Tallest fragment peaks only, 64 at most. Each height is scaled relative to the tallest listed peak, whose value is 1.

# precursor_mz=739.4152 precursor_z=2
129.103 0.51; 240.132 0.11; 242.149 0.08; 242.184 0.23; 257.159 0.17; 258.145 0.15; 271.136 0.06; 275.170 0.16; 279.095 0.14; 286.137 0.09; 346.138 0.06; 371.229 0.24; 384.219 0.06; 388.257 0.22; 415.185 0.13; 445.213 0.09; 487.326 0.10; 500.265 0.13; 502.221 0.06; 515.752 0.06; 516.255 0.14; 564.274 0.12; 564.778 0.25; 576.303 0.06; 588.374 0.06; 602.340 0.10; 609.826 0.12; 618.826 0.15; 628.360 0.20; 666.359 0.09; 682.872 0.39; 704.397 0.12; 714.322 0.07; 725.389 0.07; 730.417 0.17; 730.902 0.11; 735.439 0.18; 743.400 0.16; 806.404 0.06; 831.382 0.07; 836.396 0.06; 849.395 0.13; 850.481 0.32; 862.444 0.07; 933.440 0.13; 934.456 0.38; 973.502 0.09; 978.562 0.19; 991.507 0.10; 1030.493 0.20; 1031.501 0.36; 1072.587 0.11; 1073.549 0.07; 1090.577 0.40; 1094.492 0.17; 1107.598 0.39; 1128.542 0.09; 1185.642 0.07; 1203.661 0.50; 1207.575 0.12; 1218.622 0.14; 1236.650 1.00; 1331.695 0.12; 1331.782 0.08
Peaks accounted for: 129.103 = y(1)-H2O; 242.149 = LQ internal; 242.184 = b(2); 257.159 = y(2)-H2O; 258.145 = y(2)-NH3; 275.170 = y(2); 371.229 = b(3); 388.257 = y(3); 487.326 = y(4); 500.265 = b(4); 588.374 = y(5); 602.340 = b(10)++; 609.826 = y(10)-H2O++; 618.826 = y(10)++; 628.360 = b(5); 666.359 = b(11)++; 682.872 = y(11)++; 725.389 = b(6)-H2O; 730.417 = precursor-H2O++; 730.902 = precursor-NH3++; 735.439 = y(6); 743.400 = b(6); 850.481 = y(7); 973.502 = b(8)-H2O; 978.562 = y(8); 991.507 = b(8); 1072.587 = b(9)-H2O; 1073.549 = b(9)-NH3; 1090.577 = b(9); 1107.598 = y(9); 1185.642 = b(10)-H2O; 1203.661 = b(10); 1218.622 = y(10)-H2O; 1236.650 = y(10); 1331.695 = b(11)
Sequence: IKEEKDFTVLQK (99%)
Error: -2.0 ppm
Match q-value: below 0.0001
Observed mass: 1476.816 Da

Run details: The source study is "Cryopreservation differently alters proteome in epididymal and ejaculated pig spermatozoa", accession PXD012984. Sample species: Sus scrofa domesticus. The sample: material: spermatozoa. Digestion protease: trypsin. Instrument of acquisition: TripleTOF 5600.